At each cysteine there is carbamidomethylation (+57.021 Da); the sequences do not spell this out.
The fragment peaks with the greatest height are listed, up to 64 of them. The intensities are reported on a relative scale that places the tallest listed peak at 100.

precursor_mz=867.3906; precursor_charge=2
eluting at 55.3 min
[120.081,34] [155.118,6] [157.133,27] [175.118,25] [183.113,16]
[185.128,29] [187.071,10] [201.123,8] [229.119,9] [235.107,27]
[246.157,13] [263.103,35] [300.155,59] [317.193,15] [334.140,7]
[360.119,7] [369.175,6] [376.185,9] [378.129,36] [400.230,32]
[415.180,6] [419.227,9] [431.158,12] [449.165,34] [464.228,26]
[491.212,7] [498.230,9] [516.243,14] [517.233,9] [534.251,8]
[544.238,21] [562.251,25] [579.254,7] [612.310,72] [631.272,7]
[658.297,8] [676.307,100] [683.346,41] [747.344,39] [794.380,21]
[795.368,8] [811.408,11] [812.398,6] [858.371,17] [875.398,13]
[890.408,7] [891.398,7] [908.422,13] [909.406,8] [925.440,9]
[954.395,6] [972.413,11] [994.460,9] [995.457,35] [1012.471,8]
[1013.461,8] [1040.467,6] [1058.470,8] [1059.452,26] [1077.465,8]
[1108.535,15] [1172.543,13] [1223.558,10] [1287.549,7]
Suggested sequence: IADFDLSN[Ammonia-loss]QAPDM[Oxidation]AAR
P(correct): 65%
Alternatives: IADFDLSNQ[Ammonia-loss]APDM[Oxidation]AAR [10%]; anything else [25%]
The peaks do not settle the modification site.
Interpreted peaks (best match):
[120.081,34] [immonium F] [155.118,6] [?] [157.133,27] [a2] [175.118,25] [y1] [183.113,16] [internal LS-H2O]
[185.128,29] [b2] [187.071,10] [internal AD] [201.123,8] [internal LS] [229.119,9] [internal DL] [235.107,27] [internal DF-CO]
[246.157,13] [y2] [263.103,35] [internal DF] [300.155,59] [b3] [317.193,15] [y3] [334.140,7] [internal ADF]
[360.119,7] [internal PDM[Oxidation]] [369.175,6] [?] [376.185,9] [internal FDL] [378.129,36] [internal DFD] [400.230,32] [y4-CH4SO]
[415.180,6] [?] [419.227,9] [?] [431.158,12] [internal APDM[Oxidation]] [449.165,34] [internal ADFD] [464.228,26] [y4]
[491.212,7] [internal DFDL] [498.230,9] [?] [516.243,14] [?] [517.233,9] [?] [534.251,8] [a5]
[544.238,21] [b5-H2O] [562.251,25] [b5] [579.254,7] [y5] [612.310,72] [y6-CH4SO] [631.272,7] [?]
[658.297,8] [y6-H2O] [676.307,100] [y6] [683.346,41] [y7-CH4SO] [747.344,39] [y7] [794.380,21] [?]
[795.368,8] [?] [811.408,11] [y8-CH4SO] [812.398,6] [?] [858.371,17] [?] [875.398,13] [y8]
[890.408,7] [?] [891.398,7] [?] [908.422,13] [y9-CH4SO] [909.406,8] [?] [925.440,9] [?]
[954.395,6] [?] [972.413,11] [y9] [994.460,9] [?] [995.457,35] [y10-CH4SO] [1012.471,8] [?]
[1013.461,8] [?] [1040.467,6] [b10-H2O] [1058.470,8] [b10] [1059.452,26] [y10] [1077.465,8] [?]
[1108.535,15] [y11-CH4SO] [1172.543,13] [y11] [1223.558,10] [y12-CH4SO] [1287.549,7] [y12]

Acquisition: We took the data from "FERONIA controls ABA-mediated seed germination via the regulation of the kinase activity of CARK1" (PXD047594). In terms of species, the sample is from Arabidopsis thaliana. Proteins were cut into peptides with trypsin. Mass spectrometer: Q Exactive HF. Fragmentation method: HCD.